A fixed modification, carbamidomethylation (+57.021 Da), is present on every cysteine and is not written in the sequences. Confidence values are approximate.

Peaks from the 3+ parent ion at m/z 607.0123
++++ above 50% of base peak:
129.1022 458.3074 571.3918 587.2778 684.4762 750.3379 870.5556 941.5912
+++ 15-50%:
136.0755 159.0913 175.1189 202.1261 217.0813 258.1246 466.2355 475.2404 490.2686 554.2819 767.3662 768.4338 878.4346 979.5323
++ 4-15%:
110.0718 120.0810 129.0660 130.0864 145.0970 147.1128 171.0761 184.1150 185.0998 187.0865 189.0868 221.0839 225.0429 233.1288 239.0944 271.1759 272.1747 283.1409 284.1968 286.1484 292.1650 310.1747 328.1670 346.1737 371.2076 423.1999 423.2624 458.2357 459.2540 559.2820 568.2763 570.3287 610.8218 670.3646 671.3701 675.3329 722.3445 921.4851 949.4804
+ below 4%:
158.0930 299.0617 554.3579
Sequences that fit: {"[+42.0106]-SRTAEYKAWLLGLLR": 0.99}
Formula: C84H135N23O22
Calculated monoisotopic mass: 1818.0152 Da
Cleavages seen: 10 of 14
Source protein: Glycine N-methyltransferase (GNMT, Q14749)
Position in protein: 40-54
Species: Homo sapiens
Neutral mass: 1818.015 Da
Residues whose order the peaks leave open: S1-R2, T3-A4, G12-L14
Peak identities: 175.1189 [y1] | 458.3074 [y4] | 571.3918 [y5] | 684.4762 [y6] | 870.5556 [y7] | 941.5912 [y8] | 286.1484 [b2] | 458.2357 [b4] | 587.2778 [b5] | 750.3379 [b6] | 878.4346 [b7] | 949.4804 [b8] | 475.2404 [b8^2] | 568.2763 [b9^2] | 158.0930 [y1-NH3] | 271.1759 [y2-NH3] | 185.0998 [b3-H2O^2] | 466.2355 [b8-H2O^2] | 559.2820 [a5] | 722.3445 [a6] | 258.1246 [int AW] | 284.1968 [int LLG] | 292.1650 [int YK] | 371.2076 [int AWL] | 136.0755 [immonium Y] | 159.0913 [immonium W]

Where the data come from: The sample originates from Homo sapiens. Peptides were produced with trypsin as the protease. Precursor fragmentation: HCD.